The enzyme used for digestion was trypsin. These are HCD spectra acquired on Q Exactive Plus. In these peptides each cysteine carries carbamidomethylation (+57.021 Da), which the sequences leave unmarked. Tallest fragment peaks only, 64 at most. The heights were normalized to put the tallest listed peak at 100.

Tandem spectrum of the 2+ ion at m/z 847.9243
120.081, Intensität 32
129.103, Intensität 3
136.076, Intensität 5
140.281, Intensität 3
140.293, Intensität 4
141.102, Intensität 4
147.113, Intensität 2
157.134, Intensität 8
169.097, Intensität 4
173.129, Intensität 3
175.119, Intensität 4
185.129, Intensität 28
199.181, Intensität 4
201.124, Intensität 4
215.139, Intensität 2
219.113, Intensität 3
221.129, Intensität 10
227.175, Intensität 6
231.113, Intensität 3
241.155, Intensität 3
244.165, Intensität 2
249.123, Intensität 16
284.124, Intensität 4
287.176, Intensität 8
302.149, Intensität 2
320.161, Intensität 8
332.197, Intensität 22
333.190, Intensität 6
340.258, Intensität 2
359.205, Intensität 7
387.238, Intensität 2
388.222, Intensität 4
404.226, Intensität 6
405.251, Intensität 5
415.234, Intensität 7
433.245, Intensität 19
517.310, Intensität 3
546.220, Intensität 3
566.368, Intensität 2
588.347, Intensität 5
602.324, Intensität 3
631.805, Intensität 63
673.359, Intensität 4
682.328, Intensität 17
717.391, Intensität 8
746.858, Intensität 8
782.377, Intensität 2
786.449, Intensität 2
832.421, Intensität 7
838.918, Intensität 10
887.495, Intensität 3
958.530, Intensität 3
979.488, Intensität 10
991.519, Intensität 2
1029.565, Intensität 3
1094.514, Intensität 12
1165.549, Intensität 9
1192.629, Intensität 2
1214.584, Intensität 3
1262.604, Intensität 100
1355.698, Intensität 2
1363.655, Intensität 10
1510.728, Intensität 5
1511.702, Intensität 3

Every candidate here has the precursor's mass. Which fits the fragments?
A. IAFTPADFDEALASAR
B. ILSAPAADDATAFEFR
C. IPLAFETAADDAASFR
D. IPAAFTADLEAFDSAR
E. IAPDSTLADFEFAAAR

Best fit: A

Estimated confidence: 0.99
Ion assignments:
y1 175.119
y3 333.190
y4 404.226
y5 517.310
y6 588.347
y7 717.391
y8 832.421
y9 979.488
y10 1094.514
y11 1165.549
y12 1262.604
y12++ 631.805
y13 1363.655
y13++ 682.328
y14 1510.728
b2 185.129
b3 332.197
b4 433.245
y14-H2O++ 746.858
y15-H2O++ 782.377
b4-H2O 415.234
a2 157.134
a4 405.251
prec-H2O++ 838.918
int(PA-CO) 141.102
int(PA) 169.097
int(AF) 219.113
int(FT-CO) 221.129
int(FT-H2O) 231.113
int(FT) 249.123
int(PAD) 284.124
int(AFT-H2O) 302.149
int(AFT) 320.161
int(PADFD) 546.220
immonium F 120.081